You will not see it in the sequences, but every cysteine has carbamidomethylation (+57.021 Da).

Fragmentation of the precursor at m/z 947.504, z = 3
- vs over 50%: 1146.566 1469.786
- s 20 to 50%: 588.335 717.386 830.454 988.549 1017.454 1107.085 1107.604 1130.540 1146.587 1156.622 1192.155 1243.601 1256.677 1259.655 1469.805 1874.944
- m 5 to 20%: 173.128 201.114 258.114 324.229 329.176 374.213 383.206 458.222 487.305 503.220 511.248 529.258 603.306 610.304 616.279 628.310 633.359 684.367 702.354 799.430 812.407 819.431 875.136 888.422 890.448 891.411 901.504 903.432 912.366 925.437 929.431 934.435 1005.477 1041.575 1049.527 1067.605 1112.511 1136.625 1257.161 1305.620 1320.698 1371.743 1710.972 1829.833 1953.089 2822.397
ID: SLQEAVMEEIIKPILPTEWLNASTK
ID confidence: 99%
Modifications: none
Calculated monoisotopic mass: 2839.5041 Da
Share of listed intensity explained: 50%
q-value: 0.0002
Protein's organism: Klebsiella pneumoniae
Observed mass: 2839.490 Da
Order not shown by the fragments: S1-L2, P13-I14, T17-E18, L20-K25
Peak identities: b11 1243.601, y11 1259.655, b10 1130.540, y10 1146.587, y13 1469.805, b9 1017.454, y19 2+ 1107.085, y21 2+ 1192.155, y20 2+ 1156.622, y19 2+ M+1 1107.604, y22 2+ 1256.677, b5 529.258, b6 628.310, y14 2+ 799.430, y17 1953.089, y7 819.431, b3 329.176, y22 2+ M+1 1257.161, b4 458.222, MEEI internal 503.220, y23 2+ 1320.698, y18 2+ 1041.575, a2 173.128, PIL internal 324.229, b6-H2O 610.304, b8 888.422, b10-H2O 1112.511, b12 1371.743, y15 1710.972, b5-H2O 511.248, y6 633.359, y9 1049.527

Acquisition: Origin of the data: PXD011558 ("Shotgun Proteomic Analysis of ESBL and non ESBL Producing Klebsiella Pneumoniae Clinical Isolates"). The material is from Klebsiella pneumoniae subsp. pneumoniae KP5-1. Digested with trypsin. Measured on TripleTOF 5600.